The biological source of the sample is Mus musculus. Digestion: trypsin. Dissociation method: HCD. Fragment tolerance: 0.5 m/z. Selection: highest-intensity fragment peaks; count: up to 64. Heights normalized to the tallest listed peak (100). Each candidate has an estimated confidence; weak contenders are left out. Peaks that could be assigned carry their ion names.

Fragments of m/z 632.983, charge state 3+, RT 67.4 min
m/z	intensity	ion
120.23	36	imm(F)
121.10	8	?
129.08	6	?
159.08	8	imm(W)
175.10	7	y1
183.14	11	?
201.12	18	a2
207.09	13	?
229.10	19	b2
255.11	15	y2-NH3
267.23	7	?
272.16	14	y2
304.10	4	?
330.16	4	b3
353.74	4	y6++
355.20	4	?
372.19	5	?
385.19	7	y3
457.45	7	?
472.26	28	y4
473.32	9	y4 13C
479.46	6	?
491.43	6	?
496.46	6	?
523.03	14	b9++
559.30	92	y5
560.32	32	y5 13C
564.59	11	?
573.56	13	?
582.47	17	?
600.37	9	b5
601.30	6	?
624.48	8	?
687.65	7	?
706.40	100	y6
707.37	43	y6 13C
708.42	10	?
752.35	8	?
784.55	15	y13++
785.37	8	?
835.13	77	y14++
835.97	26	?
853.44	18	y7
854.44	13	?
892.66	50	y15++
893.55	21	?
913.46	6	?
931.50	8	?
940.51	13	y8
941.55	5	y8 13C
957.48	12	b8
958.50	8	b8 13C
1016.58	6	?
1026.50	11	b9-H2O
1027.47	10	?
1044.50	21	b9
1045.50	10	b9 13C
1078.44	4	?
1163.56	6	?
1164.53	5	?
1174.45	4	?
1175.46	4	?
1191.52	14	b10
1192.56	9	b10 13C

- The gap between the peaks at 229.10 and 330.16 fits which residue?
  That is a gap of 101.06, so it matches threonine (T) (residue mass 101.05).

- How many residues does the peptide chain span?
  Residue count: 16.

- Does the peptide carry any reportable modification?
  Negative.

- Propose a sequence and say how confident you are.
    LDTNRWGNSFFSSLPR (firm, 99%)

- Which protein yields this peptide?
  Intelectin-1a (Itln1, O88310), residues 24 to 39; number of other genes with the same peptide: 3.

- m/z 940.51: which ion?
  That's y8 at m/z 940.51, in other words the last 8 residues (SFFSSLPR), charge 1+.